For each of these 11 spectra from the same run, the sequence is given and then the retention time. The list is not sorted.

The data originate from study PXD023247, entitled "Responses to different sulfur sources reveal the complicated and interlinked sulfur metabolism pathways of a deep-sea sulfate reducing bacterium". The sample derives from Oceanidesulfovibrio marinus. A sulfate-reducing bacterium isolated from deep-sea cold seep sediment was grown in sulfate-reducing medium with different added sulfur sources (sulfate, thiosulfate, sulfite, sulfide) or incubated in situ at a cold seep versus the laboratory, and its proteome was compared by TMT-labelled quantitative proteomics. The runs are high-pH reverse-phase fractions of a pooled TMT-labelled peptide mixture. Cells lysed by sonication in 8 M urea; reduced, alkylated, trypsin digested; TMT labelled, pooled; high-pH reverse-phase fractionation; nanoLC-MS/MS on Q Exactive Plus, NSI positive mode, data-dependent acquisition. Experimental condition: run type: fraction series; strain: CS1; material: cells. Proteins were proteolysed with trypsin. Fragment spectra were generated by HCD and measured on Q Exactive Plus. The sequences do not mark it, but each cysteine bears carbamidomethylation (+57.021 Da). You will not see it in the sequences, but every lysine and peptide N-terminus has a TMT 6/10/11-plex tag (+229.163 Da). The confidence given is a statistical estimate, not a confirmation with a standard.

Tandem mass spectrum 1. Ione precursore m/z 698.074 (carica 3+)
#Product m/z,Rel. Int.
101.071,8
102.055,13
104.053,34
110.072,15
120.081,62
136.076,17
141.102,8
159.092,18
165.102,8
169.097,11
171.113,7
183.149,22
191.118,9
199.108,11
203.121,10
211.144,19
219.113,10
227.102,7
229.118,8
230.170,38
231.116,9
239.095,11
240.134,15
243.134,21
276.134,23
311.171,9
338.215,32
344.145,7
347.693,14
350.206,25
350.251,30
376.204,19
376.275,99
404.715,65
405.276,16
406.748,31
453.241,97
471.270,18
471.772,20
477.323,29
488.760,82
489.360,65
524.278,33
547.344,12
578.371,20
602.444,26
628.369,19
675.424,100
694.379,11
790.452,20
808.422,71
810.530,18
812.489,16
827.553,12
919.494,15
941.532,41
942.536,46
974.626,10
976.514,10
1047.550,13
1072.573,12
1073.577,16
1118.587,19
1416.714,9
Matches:
1. AFVM(ox)GGPAAAFQPLLK - confident, 99%
Marked peaks:
m/z 376.275: y1
m/z 808.422: b6
m/z 489.360: y2
m/z 120.081: imm. F
m/z 230.170: cleaved tag
m/z 104.053: imm. M
m/z 350.251: y4++
m/z 602.444: y3
m/z 1118.587: b10
m/z 810.530: y5-NH3
m/z 240.134: internal-PAA
m/z 1047.550: b9
m/z 827.553: y5
m/z 547.344: b3
m/z 694.379: b4
m/z 976.514: b8
m/z 974.626: y6
m/z 311.171: internal-PAAA
m/z 101.071: imm. Q
Apparently also in the isolation window: GPMLALEMVEDPTTK (3+, m/z 697.38): y2 477.323, y3 578.371, b4 628.369, y4 675.424, y5 790.452, b6 812.489, y6 919.494, b7 941.532, b8 1072.573
RT (min): 54.3

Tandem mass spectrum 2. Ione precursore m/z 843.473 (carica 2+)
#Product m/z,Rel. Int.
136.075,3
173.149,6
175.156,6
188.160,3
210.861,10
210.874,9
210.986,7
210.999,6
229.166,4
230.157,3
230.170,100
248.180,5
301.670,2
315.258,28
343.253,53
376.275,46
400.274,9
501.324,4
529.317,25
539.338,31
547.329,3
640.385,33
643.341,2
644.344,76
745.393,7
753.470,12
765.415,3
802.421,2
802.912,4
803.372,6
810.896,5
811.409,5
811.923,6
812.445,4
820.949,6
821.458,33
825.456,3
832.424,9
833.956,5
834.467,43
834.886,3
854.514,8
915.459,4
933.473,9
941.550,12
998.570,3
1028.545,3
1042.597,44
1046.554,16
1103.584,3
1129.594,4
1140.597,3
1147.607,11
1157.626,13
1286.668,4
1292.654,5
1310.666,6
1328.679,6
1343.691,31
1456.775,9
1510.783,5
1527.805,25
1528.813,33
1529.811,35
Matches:
1. IGEDTSTLTYK - confident, 99%
Marked peaks:
m/z 230.170: cleaved tag
m/z 644.344: b4
m/z 343.253: b1
m/z 376.275: y1
m/z 1042.597: y7
m/z 834.467: p-H2O++
m/z 640.385: y3
m/z 1343.691: y10
m/z 539.338: y2
m/z 315.258: a1
m/z 529.317: b3
m/z 1046.554: b8
m/z 1157.626: y8
m/z 753.470: y4
m/z 941.550: y6
m/z 1147.607: b9
m/z 400.274: b2
m/z 832.424: b6
m/z 933.473: b7
m/z 854.514: y5
m/z 745.393: b5
m/z 1310.666: b10
m/z 1292.654: b10-H2O
m/z 1286.668: y9
m/z 915.459: b7-H2O
m/z 501.324: a3
m/z 1129.594: b9-H2O
m/z 1140.597: y8-NH3
m/z 1028.545: b8-H2O
m/z 136.075: imm. Y
RT (min): 32.6

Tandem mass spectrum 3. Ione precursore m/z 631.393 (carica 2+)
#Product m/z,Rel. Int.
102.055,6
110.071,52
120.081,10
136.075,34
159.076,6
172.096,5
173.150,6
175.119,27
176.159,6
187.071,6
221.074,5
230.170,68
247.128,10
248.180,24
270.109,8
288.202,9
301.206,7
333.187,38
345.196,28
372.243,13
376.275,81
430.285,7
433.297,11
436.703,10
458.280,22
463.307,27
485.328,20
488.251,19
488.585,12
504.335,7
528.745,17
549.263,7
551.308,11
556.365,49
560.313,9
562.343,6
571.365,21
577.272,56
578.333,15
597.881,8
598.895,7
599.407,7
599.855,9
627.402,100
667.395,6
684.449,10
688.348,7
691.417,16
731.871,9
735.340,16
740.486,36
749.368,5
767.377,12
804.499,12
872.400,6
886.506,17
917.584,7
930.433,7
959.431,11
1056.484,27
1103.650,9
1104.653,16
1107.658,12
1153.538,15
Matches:
1. DIILSDK - confident, 99%
Marked peaks:
m/z 376.275: y1
m/z 230.170: cleaved tag
m/z 345.196: b1
m/z 458.280: b2
m/z 571.365: b3
m/z 886.506: b6
m/z 691.417: y4
m/z 578.333: y3
m/z 804.499: y5
m/z 684.449: b4
m/z 430.285: a2
m/z 917.584: y6
Apparently also in the isolation window: AAIAALPPSHWTDGTR (3+, m/z 631.68): y1 175.119, y3 333.187, b2 372.243, b3 485.328, y5 549.263, b4 556.365, b5 627.402, y6 735.340, b6 740.486, y7 872.400, y8 959.431, y9 1056.484, y10 1153.538
RT (min): 34.9

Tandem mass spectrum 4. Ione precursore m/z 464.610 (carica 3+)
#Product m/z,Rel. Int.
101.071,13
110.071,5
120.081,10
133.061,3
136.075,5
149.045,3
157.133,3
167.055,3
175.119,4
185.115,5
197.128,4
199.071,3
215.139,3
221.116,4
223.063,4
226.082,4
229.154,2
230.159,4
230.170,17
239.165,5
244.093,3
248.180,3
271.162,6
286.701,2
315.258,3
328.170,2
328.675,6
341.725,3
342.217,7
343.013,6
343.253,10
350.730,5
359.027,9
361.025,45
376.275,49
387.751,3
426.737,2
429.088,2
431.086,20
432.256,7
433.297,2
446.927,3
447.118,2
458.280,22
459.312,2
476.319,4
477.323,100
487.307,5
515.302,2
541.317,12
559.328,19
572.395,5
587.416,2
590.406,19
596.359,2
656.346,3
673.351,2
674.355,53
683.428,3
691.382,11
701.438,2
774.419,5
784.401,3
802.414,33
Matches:
1. IDTDQLTK - confident, 99%
Marked peaks:
m/z 477.323: y2
m/z 674.355: b4
m/z 376.275: y1
m/z 802.414: b5
m/z 458.280: b2
m/z 559.328: b3
m/z 590.406: y3
m/z 230.170: cleaved tag
m/z 101.071: imm. Q
m/z 541.317: b3-H2O
m/z 343.253: b1
m/z 239.165: y2++
m/z 572.395: y3-H2O
m/z 774.419: a5
m/z 350.730: y4-H2O++
m/z 197.128: internal-LT-H2O
m/z 230.159: y2-H2O++
m/z 315.258: a1
m/z 244.093: internal-DQ
m/z 784.401: b5-H2O
m/z 656.346: b4-H2O
m/z 215.139: internal-LT
m/z 701.438: y4-NH3
m/z 459.312: y2-H2O
m/z 286.701: y3-H2O++
RT (min): 29.8

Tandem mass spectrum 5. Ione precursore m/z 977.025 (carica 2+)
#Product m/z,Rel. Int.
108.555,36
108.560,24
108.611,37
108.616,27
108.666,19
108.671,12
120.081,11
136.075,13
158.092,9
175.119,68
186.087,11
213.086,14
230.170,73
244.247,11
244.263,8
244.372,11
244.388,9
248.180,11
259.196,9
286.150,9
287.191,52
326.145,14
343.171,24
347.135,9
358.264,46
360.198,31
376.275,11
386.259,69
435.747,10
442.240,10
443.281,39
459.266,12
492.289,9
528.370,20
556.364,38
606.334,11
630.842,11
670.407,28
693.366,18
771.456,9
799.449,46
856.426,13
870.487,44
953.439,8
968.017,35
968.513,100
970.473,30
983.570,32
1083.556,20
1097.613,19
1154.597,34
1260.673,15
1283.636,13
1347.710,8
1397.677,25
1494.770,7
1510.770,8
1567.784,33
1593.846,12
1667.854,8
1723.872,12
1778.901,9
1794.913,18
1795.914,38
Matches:
1. GVGLNEAINYSFVGQR - confident, 99%
Marked peaks:
m/z 968.513: p-NH3++
m/z 230.170: cleaved tag
m/z 386.259: b2
m/z 175.119: y1
m/z 287.191: b1
m/z 799.449: b6
m/z 358.264: a2
m/z 870.487: b7
m/z 443.281: b3
m/z 556.364: b4
m/z 968.017: p-H2O++
m/z 1154.597: y10
m/z 1567.784: y14
m/z 983.570: b8
m/z 360.198: y3
m/z 970.473: y8
m/z 670.407: b5
m/z 1397.677: y12
m/z 343.171: y3-NH3
m/z 1083.556: y9
m/z 528.370: a4
m/z 1097.613: b9
m/z 693.366: y6
m/z 1260.673: b10
m/z 856.426: y7
m/z 1283.636: y11
m/z 136.075: imm. Y
m/z 459.266: y4
m/z 1593.846: b13
m/z 186.087: internal-GQ
m/z 606.334: y5
m/z 120.081: imm. F
m/z 442.240: y4-NH3
m/z 286.150: y2-NH3
m/z 771.456: a6
m/z 158.092: y1-NH3
m/z 259.196: a1
m/z 1347.710: b11
m/z 953.439: y8-NH3
m/z 1510.770: y13
m/z 1494.770: b12
RT (min): 43.1

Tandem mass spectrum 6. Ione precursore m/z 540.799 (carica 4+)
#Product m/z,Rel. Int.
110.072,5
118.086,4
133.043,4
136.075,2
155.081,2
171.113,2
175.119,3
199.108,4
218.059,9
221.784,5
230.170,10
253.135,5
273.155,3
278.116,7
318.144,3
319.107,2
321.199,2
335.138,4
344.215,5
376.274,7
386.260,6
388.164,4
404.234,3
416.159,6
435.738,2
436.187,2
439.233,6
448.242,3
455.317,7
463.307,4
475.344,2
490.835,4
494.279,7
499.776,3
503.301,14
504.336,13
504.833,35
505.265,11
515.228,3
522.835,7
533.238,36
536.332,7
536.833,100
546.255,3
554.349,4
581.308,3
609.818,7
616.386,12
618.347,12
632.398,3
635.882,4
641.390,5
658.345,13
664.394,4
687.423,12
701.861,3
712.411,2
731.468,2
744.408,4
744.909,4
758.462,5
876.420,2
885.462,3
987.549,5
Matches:
1. SSVIAASPGYLDEHGAK - confident, 99%
Marked peaks:
m/z 503.301: b3
m/z 504.336: y3
m/z 658.345: y10++
m/z 616.386: b4
m/z 687.423: b5
m/z 230.170: cleaved tag
m/z 609.818: y9++
m/z 376.274: y1
m/z 439.233: y10+++
m/z 110.072: imm. H
m/z 641.390: y4
m/z 758.462: b6
m/z 318.144: internal-PGY
m/z 701.861: y11++
m/z 581.308: y8++
m/z 499.776: y7++
m/z 404.234: b2
m/z 546.255: internal-PGYLD
m/z 885.462: y6
m/z 321.199: y4++
m/z 136.075: imm. Y
RT (min): 30.4

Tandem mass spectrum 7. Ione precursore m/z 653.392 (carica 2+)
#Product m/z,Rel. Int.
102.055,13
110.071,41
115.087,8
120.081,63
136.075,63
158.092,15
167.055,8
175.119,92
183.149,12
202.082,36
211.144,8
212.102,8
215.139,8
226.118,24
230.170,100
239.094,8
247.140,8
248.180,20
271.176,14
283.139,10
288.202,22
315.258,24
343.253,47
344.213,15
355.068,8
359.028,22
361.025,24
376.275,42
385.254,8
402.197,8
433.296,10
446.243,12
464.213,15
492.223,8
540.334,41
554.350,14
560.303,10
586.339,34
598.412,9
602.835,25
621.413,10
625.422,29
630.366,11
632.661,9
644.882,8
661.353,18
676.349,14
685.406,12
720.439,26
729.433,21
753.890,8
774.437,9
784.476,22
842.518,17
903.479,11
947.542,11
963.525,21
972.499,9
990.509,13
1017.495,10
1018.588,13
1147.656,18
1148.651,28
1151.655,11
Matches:
1. IQDVVYAIR - confident, 99%
Marked peaks:
m/z 230.170: cleaved tag
m/z 175.119: y1
m/z 136.075: imm. Y
m/z 343.253: b1
m/z 586.339: b3
m/z 720.439: y6
m/z 315.258: a1
m/z 288.202: y2
m/z 784.476: b5
m/z 963.525: y8
m/z 158.092: y1-NH3
m/z 271.176: y2-NH3
m/z 685.406: b4
m/z 947.542: b6
m/z 644.882: p-NH3++
RT (min): 43.4

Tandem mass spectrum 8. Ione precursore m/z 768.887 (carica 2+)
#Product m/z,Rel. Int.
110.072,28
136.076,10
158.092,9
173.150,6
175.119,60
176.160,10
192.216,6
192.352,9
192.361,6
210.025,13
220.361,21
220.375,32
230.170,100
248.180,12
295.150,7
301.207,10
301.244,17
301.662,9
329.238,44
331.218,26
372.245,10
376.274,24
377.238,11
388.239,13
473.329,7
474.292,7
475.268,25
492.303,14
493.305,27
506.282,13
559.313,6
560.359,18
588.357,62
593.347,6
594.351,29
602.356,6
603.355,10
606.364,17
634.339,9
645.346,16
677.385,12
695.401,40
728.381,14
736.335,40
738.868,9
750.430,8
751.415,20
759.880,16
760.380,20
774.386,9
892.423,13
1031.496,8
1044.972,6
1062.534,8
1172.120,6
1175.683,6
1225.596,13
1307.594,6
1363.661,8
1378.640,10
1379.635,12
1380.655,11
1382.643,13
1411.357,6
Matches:
1. FEQEEGLYHR - confident, 99%
Marked peaks:
m/z 230.170: cleaved tag
m/z 175.119: y1
m/z 110.072: imm. H
m/z 760.380: p-NH3++
m/z 645.346: y5
m/z 759.880: p-H2O++
m/z 1225.596: b8
m/z 506.282: b2
m/z 892.423: b5
m/z 377.238: b1
m/z 136.076: imm. Y
m/z 634.339: b3
m/z 774.386: y6
m/z 158.092: y1-NH3
m/z 1031.496: y8
m/z 1062.534: b7
m/z 295.150: y2-NH3
RT (min): 22.5

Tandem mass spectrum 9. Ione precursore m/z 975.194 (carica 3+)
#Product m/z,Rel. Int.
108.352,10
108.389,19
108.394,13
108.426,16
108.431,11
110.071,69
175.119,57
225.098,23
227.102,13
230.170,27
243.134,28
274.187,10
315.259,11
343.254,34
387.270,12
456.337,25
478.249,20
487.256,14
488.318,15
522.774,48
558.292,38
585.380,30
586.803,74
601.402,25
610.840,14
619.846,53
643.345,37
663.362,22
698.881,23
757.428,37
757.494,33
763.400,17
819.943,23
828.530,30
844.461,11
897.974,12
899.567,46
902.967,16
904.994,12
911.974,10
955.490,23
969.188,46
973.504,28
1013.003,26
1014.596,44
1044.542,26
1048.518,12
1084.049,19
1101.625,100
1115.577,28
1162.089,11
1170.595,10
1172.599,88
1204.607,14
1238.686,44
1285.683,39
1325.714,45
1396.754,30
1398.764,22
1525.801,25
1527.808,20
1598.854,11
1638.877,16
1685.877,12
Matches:
1. LLEGDSEAAGILEASHSDAAGVLTLVR - confident, 99%
Marked peaks:
m/z 1101.625: y11
m/z 1172.599: b10
m/z 110.071: imm. H
m/z 175.119: y1
m/z 619.846: y12++
m/z 969.188: p-H2O+++
m/z 899.567: y9
m/z 1325.714: y13
m/z 1014.596: y10
m/z 1238.686: y12
m/z 1285.683: b11
m/z 757.428: b5
m/z 343.254: b1
m/z 757.494: y7
m/z 1396.754: y14
m/z 585.380: b3
m/z 828.530: y8
m/z 1115.577: b9
m/z 243.134: internal-LE
m/z 973.504: b7
m/z 230.170: cleaved tag
m/z 1013.003: b18++
m/z 1044.542: b8
m/z 601.402: y5
m/z 1525.801: y15
m/z 456.337: b2
m/z 225.098: internal-SH
m/z 955.490: b17++
m/z 819.943: y16++
m/z 698.881: y14++
m/z 1398.764: b12
m/z 663.362: y13++
m/z 1527.808: b13
m/z 763.400: y15++
m/z 1638.877: y16
m/z 902.967: b16-H2O++
m/z 488.318: y4
m/z 610.840: y12-H2O++
m/z 904.994: y18++
m/z 387.270: y3
m/z 1048.518: b19++
m/z 1685.877: b15
m/z 1598.854: b14
m/z 1162.089: b22++
m/z 315.259: a1
m/z 844.461: b6
m/z 911.974: b16++
m/z 274.187: y2
RT (min): 54.7

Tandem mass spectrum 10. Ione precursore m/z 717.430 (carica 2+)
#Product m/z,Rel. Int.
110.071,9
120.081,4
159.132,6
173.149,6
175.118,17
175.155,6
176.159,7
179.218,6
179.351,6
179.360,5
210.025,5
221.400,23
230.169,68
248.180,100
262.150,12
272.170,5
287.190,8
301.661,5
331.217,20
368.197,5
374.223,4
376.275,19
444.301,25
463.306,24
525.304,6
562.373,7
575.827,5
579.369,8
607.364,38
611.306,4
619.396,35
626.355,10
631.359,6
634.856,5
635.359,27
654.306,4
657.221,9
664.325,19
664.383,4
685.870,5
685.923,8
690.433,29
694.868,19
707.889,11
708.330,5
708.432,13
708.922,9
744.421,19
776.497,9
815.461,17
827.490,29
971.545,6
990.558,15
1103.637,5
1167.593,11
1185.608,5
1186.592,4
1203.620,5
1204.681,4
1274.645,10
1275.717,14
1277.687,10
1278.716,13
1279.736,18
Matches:
1. TLYHAGVSK - confident, 99%
Marked peaks:
m/z 230.169: cleaved tag
m/z 607.364: b3
m/z 619.396: y4
m/z 690.433: y5
m/z 827.490: y6
m/z 444.301: b2
m/z 463.306: y2
m/z 331.217: b1
m/z 376.275: y1
m/z 744.421: b4
m/z 815.461: b5
m/z 990.558: y7
m/z 110.071: imm. H
m/z 579.369: a3
m/z 562.373: y3
m/z 971.545: b7
m/z 1103.637: y8
RT (min): 20.7

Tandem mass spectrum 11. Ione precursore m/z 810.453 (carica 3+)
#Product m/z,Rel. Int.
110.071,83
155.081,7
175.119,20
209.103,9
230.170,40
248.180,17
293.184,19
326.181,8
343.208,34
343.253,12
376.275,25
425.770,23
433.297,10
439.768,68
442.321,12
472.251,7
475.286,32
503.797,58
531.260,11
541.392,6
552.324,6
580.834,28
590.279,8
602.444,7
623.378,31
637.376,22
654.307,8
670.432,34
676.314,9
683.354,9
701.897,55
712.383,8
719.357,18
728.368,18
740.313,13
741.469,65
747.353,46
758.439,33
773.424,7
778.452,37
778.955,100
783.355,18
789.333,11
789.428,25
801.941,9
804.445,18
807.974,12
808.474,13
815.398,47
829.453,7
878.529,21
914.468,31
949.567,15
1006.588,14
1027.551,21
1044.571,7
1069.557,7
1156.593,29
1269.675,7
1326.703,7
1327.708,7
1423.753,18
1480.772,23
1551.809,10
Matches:
1. LVVEAHAGPGIELVSGQAEPAR - confident, 99%
Marked peaks:
m/z 110.071: imm. H
m/z 439.768: b6++
m/z 741.469: b5
m/z 503.797: b8++
m/z 701.897: b12++
m/z 815.398: y8
m/z 230.170: cleaved tag
m/z 343.208: y3
m/z 670.432: b4
m/z 758.439: b13++
m/z 475.286: b7++
m/z 914.468: y9
m/z 1156.593: y11
m/z 580.834: b10++
m/z 1480.772: y15
m/z 637.376: b11++
m/z 1027.551: y10
m/z 878.529: b6
m/z 175.119: y1
m/z 728.368: y7
m/z 804.445: p-H2O+++
m/z 1423.753: y14
m/z 949.567: b7
m/z 1006.588: b8
m/z 808.474: b14++ 13C
m/z 343.253: b1
m/z 807.974: b14++
m/z 442.321: b2
m/z 1551.809: y16
m/z 209.103: internal-AH
m/z 712.383: y14++
m/z 326.181: y3-NH3
m/z 155.081: internal-GP
m/z 1269.675: y12
m/z 1327.708: y13 13C
m/z 472.251: y4
m/z 1326.703: y13
m/z 552.324: b9++
m/z 541.392: b3
RT (min): 39.4